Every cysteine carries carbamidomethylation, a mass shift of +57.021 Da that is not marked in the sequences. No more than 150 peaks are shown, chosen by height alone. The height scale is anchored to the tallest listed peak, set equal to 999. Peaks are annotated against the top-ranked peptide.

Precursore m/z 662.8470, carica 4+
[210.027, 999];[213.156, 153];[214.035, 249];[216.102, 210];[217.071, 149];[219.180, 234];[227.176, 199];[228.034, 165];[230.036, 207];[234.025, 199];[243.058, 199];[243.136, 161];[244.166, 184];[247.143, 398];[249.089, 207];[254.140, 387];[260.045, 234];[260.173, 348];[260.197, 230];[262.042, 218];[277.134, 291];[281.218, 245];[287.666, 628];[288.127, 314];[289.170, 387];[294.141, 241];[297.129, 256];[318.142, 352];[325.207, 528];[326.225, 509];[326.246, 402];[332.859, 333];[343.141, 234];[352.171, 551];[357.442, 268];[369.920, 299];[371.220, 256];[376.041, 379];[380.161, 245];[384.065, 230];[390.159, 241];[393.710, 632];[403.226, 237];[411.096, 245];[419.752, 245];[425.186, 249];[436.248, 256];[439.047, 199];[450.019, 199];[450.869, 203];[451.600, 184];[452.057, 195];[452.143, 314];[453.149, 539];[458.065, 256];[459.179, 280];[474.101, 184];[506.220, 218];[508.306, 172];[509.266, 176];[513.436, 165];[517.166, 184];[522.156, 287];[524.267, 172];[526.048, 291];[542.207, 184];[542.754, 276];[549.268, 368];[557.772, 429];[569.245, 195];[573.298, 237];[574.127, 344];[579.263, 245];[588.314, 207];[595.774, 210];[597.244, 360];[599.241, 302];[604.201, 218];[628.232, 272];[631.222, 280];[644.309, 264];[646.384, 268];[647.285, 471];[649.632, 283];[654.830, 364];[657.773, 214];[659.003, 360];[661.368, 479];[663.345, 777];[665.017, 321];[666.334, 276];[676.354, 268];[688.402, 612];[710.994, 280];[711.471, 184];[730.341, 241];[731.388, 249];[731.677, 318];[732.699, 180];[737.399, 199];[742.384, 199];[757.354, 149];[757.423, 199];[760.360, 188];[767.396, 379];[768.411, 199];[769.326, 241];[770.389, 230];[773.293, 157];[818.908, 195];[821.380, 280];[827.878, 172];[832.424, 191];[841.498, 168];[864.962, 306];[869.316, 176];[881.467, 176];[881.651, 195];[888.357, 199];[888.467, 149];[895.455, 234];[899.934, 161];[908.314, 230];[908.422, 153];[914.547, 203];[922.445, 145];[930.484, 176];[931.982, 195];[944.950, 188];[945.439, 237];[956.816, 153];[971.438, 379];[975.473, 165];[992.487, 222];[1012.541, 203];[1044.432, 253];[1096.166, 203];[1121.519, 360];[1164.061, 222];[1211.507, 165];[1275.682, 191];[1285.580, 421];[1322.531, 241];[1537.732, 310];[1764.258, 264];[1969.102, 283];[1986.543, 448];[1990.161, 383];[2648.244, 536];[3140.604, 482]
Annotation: 393.710: y7^2, 326.246: b3, 992.487: y17^2, 588.314: y5, 768.411: y7-H2O, 1275.682: y11
Ranking:
* LVLIPEDDNLNHFQTLPTNALDR - 60%

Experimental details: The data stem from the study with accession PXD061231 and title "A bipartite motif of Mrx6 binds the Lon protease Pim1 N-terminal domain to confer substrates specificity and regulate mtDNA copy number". The analysed material came from Saccharomyces cerevisiae. Experimental condition: material: mitochondria. enzyme=trypsin. For these measurements the instrument was impact II. Multiply charged fragments may be listed at their singly charged m/z, since the data were charge-deconvoluted.